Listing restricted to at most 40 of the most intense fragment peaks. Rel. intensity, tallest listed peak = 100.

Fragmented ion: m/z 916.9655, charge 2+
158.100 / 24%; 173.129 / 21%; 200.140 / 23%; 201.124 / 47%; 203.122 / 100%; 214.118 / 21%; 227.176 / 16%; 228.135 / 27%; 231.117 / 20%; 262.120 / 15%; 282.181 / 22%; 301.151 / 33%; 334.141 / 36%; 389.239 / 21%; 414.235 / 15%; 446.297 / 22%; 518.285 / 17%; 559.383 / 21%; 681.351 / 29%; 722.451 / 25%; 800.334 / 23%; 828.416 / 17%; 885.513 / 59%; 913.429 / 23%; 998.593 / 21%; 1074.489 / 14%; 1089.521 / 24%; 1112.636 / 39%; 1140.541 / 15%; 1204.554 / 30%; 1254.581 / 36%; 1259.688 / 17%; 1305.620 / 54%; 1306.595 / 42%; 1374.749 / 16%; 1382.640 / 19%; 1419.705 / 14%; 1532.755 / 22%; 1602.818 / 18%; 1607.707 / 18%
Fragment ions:
446.30  y4
559.38  y5 +L
722.45  y6 +Y
885.51  y7 +Y
998.59  y8 +I
1112.64  y9 +N
1602.82  y13
231.12  b2 +MV
203.12  a2
Possible sequences:
1) MVDNNFNIYYLSLVK (0.99)
PTMs: none | Molecular formula: C85H129N19O24S | Calculated monoisotopic mass: 1831.9179 Da | Precursor mass error: -0.8 ppm | Intensity explained: 30% | Bonds covered: 7 of 14 | Measured neutral mass: 1831.916 Da

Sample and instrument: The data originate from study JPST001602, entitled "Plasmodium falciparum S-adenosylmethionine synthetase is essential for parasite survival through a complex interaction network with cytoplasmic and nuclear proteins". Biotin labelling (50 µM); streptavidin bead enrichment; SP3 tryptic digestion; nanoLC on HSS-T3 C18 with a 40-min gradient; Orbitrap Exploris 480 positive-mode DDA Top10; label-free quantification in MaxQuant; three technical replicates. Recorded for this sample: organism: Plasmodium falciparum; strain: NF54; extract: streptavidin pull-down of biotinylated proteins; method: nanoLC-MS/MS Orbitrap Exploris 480 DDA positive mode. Digestion protease: trypsin. Precursor fragmentation: HCD.